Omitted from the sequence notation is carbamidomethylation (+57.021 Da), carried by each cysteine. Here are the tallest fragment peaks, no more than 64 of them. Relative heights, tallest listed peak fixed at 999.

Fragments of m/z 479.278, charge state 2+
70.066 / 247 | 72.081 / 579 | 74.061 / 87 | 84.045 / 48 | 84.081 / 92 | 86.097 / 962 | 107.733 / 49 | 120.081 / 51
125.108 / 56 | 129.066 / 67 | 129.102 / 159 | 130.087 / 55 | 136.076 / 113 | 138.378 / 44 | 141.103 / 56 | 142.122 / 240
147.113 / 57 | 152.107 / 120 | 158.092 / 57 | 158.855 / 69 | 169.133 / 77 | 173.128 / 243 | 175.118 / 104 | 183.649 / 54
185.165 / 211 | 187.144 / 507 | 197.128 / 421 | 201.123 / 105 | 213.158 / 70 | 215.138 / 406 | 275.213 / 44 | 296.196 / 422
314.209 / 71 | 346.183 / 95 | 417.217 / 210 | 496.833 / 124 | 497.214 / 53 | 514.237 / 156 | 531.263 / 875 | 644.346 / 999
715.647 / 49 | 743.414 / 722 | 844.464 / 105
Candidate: LTVLNANGR
Match confidence: 99%
PTMs: none
Molecular formula: C40H72N14O13
Theoretical neutral mass: 956.5403 Da
Share of listed intensity explained: 79%
Backbone bonds with an ion: 7 of 8
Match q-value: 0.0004
Source protein: ATP citrate synthase (ASPBRDRAFT_113999, A0A1L9V0K1)
Position in protein: 318-326
Observed mass: 956.541 Da
Order not shown by the fragments: N7-G8
Peak assignments:
  175.118 y1
  346.183 y3
  417.217 y4
  531.263 y5
  644.346 y6
  743.414 y7
  844.464 y8
  215.138 b2
  314.209 b3
  158.092 y1-NH3
  514.237 y5-NH3
  197.128 b2-H2O
  296.196 b3-H2O
  187.144 a2
  173.128 int TV-CO
  185.165 int VL-CO
  201.123 int TV
  213.158 int VL
  72.081 imm(V)
  74.061 imm(T)
  86.097 imm(L/I)

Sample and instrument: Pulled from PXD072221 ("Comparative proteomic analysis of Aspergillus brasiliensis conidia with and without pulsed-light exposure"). Sample: Aspergillus brasiliensis CBS 101740. The proteins had been digested by trypsin. Measured on Q Exactive HF.